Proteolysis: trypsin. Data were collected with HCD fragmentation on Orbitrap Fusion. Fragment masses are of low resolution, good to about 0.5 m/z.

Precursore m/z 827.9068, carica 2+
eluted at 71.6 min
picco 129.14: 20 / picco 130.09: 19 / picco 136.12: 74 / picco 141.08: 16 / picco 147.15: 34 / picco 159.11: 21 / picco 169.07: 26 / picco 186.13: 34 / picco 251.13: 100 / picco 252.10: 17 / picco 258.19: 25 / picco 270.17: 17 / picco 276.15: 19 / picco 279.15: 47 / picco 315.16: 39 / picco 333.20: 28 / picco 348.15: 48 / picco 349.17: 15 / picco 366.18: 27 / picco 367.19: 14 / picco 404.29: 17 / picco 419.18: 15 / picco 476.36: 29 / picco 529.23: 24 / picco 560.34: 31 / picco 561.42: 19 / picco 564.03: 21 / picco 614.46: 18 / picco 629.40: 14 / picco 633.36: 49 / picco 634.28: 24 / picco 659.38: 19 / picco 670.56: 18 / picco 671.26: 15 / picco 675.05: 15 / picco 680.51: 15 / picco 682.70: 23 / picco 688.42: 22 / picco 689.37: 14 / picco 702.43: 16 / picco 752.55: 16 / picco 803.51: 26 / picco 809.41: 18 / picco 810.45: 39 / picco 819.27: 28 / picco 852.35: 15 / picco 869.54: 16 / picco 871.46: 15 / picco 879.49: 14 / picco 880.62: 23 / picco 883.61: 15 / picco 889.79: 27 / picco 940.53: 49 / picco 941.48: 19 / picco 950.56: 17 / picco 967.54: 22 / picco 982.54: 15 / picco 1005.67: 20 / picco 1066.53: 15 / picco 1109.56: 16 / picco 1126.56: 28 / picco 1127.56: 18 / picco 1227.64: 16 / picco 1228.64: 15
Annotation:
147.15 y1 +K
276.15 y2 +E
476.36 y4 +AE
688.42 y6 +VL
803.51 y7 +D
940.53 y8 +H
1126.56 y9 +W
564.03 y9^2
1227.64 y10 +T
614.46 y10^2
186.13 b2 +AN
315.16 b3 +E
529.23 b5 +LT
852.35 b7 +WH
967.54 b8 +D
1066.53 b9 +V
129.14 y1-18
258.19 y2-18
1109.56 y9-17
169.07 b2-17
159.11 immonium W
941.48 y8 iso1
1127.56 y9 iso1
1228.64 y10 iso1
Proposed sequence: ANELTWHDVLAEEK (99%)
Share of listed intensity explained: 36%
Bond coverage: 11 of 13
Measured neutral mass: 1653.799 Da
Residues the ladder does not order: A1-N2, A11-E12